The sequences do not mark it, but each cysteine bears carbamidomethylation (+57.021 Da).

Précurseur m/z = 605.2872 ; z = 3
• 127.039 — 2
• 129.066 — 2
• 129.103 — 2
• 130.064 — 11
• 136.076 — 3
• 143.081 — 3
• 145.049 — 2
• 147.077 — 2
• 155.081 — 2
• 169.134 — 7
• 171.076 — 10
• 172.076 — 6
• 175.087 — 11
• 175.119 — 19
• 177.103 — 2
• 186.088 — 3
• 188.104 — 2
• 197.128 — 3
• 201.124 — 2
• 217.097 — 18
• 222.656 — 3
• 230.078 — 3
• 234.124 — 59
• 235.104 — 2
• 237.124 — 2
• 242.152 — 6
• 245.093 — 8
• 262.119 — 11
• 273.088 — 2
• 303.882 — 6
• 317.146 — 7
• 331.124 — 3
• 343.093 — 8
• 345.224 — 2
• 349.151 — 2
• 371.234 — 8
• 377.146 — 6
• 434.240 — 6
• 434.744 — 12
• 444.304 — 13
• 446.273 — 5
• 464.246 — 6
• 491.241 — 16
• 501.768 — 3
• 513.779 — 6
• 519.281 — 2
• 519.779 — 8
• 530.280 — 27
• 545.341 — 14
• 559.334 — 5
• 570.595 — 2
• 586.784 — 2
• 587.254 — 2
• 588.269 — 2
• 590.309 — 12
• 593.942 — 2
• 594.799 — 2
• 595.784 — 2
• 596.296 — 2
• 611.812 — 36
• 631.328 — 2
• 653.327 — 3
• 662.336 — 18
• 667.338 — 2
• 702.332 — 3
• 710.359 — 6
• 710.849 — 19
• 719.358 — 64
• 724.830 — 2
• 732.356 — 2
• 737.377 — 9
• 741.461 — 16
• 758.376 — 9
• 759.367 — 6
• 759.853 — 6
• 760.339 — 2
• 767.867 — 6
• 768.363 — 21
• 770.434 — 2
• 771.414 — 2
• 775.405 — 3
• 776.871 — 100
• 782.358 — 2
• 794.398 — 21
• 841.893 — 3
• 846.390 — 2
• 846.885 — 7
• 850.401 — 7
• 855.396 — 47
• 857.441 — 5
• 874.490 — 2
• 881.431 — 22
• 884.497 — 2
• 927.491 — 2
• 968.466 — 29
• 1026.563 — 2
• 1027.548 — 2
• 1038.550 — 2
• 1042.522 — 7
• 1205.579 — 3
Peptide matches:
1) NFDNTYGQVSEDLRR - 0.99
Modifications: none
Formula: C76H116N24O28
Theoretical neutral mass: 1812.8391 Da
Precursor error: +0.4 ppm
Matched intensity: 52%
Bond coverage: 11 of 14
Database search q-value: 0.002
Taxon: Mus musculus
Precursor neutral mass: 1812.840 Da
Residues the ladder does not order: Q8-V9, S10-E11, L13-R14
Peaks accounted for: immonium Y (136.076) | y1 (175.119) | int. GQ (186.088) | y3^2+ (222.656) | int. DN (230.078) | a2 (234.124) | b2-NH3 (245.093) | b2 (262.119) | int. DNT (331.124) | a3 (349.151) | b3 (377.146) | y3 (444.304) | y8^2+ (501.768) | y9^2+ (530.280) | y4 (559.334) | y10^2+ (611.812) | y11-H2O^2+ (653.327) | y11^2+ (662.336) | y12-H2O^2+ (710.359) | y12-NH3^2+ (710.849) | y12^2+ (719.358) | y6-NH3 (758.376) | y13-H2O^2+ (767.867) | y13-NH3^2+ (768.363) | y6 (775.405) | y13^2+ (776.871) | y14-NH3^2+ (841.893) | y14^2+ (850.401) | y7-NH3 (857.441) | y9-NH3 (1042.522)

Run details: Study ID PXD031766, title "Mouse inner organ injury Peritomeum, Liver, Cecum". Source organism: Mus musculus. The study asks how internal organs heal injuries, tracing preexisting extracellular matrix labeled with NHS-biotin (EZ-LINK) on the mesothelial surface of peritoneum, liver and cecum. Twenty-four hours after injury at a site distant from the label, labeled matrix from the original patch and from the wound was pulled down and analysed by proteomics to compare organ-specific matrix composition. Recorded for this sample: strain: C57BL/6J; genotype: wild type; material: peritoneum; site: distant wound; treatment: surface matrix labeling with NHS-biotin and distant injury; time: 24 hours post injury; extract: streptavidin pulldown of biotin-labeled matrix. Cleaved with trypsin. MS2 spectra: HCD, acquired on Q Exactive HF.